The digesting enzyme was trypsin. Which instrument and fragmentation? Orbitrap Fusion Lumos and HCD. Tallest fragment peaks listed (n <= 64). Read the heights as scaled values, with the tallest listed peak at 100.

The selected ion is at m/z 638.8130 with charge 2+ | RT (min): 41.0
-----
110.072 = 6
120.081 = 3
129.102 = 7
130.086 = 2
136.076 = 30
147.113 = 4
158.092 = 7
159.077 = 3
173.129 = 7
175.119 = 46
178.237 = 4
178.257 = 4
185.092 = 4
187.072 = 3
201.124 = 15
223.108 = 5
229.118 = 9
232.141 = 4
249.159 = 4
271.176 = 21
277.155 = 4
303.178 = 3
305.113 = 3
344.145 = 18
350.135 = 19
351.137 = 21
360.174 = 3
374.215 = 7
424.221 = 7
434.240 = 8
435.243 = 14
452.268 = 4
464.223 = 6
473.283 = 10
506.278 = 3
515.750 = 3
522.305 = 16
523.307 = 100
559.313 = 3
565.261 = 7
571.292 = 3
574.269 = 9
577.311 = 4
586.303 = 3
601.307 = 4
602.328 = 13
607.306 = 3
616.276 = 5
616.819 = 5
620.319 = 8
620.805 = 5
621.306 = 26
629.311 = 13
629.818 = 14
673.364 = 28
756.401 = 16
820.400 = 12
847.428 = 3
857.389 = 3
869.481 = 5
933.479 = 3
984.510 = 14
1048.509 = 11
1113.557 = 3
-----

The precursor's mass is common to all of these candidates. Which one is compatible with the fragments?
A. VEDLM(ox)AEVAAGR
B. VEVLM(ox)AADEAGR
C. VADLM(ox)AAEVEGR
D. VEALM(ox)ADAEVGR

The peptide is VEDLM(ox)AEVAAGR (A). Matches among the b and y ions: 12 for A, 5 for B, 2 for C and 4 for D.

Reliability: high
Ions assigned:
175.119 y1+
232.141 y2+
303.178 y3+
374.215 y4+
473.283 y5+
602.328 y6+
673.364 y7+
820.400 y8+
933.479 y9+
1048.509 y10+
229.118 b2+
344.145 b3+
158.092 y1-NH3+
756.401 y8-CH4SO+
869.481 y9-CH4SO+
984.510 y10-CH4SO+
515.750 y10-H2O++
1113.557 y11-CH4SO+
201.124 a2+